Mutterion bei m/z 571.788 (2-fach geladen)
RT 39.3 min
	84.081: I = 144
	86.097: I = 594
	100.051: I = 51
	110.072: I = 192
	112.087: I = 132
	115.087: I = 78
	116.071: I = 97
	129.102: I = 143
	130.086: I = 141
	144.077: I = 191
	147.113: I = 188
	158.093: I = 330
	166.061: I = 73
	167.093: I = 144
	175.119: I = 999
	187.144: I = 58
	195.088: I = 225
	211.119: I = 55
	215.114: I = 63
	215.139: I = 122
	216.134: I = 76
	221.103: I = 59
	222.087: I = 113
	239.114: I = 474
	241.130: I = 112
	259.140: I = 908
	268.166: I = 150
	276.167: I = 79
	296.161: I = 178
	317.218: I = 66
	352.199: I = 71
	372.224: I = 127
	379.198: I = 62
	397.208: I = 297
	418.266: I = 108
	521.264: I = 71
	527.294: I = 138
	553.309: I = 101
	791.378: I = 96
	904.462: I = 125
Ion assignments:
- 84.081: imm. K-NH3
- 86.097: imm. L/I
- 110.072: imm. H
- 129.102: y1-H2O+
- 130.086: y1-NH3+
- 147.113: y1+
- 211.119: a2+
- 221.103: b2-H2O+
- 239.114: b2+
- 317.218: y3+
- 352.199: b3+
- 418.266: y4+
- 521.264: y9++
- 791.378: y7+
- 904.462: y8+
Plausible peptides: {"THIDEETGIK": "65%", "THIDEETGLK": "35%"}
These differ only by I and L, which have the same mass.
Measured neutral mass: 1141.561 Da

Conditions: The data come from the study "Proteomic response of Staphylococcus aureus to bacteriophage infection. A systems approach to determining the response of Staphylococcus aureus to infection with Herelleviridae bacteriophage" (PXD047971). The biological source of the sample is Staphylococcus aureus. Cells were lysed with lysostaphin and deoxycholate, reduced with TCEP, alkylated with chloroacetamide, precipitated with chloroform-methanol, digested with trypsin and desalted on C18. Analysis was by nanoLC reversed-phase C18 on a Q Exactive HF-X with nano-ESI. Recorded for this sample: strain: SA191REV (sequence type 239); material: cells; medium: LB. The proteins were cleaved with trypsin.